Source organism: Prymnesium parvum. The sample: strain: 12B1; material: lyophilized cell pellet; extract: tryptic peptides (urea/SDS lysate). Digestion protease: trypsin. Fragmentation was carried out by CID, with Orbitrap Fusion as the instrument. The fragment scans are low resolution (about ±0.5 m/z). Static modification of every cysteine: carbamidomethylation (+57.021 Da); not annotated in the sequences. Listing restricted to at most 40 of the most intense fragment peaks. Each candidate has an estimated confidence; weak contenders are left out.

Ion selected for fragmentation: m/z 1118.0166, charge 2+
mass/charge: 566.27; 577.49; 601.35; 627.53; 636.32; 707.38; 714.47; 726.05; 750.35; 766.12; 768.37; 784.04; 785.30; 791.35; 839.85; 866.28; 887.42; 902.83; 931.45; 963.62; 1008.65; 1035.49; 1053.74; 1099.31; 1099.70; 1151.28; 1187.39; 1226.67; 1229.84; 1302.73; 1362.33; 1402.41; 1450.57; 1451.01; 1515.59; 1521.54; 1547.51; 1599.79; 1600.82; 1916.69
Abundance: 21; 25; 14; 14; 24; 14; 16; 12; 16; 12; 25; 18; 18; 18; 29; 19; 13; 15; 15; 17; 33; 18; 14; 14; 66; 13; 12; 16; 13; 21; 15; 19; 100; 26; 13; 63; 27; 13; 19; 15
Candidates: {"LDAAQSQAPSDSGASAAASTEATK": 0.90}
Formula: C89H147N27O40
Backbone bonds with an ion: 6 of 23
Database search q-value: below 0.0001
From protein: Eukaryotic translation initiation factor 4 gamma 2 (AB1Y20_001368, A0AB34K842)
Residues the ladder does not order: L1-Q7, P9-D11, S12-A17, S19-E21, A22-K24
Ions assigned: 636.32 is y6; 707.38 is y7; 714.47 is b7; 726.05 is y16++; 768.37 is b8-NH3; 785.30 is b8; 1151.28 is y13; 1450.57 is y16; 1521.54 is y17; 1599.79 is b18; 1916.69 is b21